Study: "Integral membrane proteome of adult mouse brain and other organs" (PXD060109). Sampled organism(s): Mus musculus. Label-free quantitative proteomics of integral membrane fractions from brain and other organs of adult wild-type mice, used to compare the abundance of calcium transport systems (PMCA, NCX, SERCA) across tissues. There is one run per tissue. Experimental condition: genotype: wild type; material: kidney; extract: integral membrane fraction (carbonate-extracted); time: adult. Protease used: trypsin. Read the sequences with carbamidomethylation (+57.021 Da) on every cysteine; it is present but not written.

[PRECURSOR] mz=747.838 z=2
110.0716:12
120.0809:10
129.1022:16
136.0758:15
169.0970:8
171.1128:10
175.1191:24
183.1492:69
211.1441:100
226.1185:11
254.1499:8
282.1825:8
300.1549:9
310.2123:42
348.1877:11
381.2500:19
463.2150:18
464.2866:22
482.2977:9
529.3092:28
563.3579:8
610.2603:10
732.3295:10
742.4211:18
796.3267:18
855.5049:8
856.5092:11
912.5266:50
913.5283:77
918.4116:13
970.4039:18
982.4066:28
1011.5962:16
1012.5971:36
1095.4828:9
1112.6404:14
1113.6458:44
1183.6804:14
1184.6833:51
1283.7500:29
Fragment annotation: y1-H2O+ = 129.1022, y4+ = 348.1877, y5+ = 463.2150, y7-CH4SO+ = 732.3295, y7+ = 796.3267, y8-CH4SO+ = 918.4116, y8+ = 982.4066, y9+ = 1095.4828
Matches: {"SSGPALWWM(+15.99)N(+0.98)GSGK": "85%"}
Theoretical neutral mass: 1493.6609 Da | Bonds covered: 5 of 13 | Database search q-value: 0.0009 | Protein: Acyl-coenzyme A synthetase ACSM2, mitochondrial (Acsm2, Q8K0L3) | Protein positions: 64-77 | Protein's organism: Mus musculus | Neutral mass: 1493.661 Da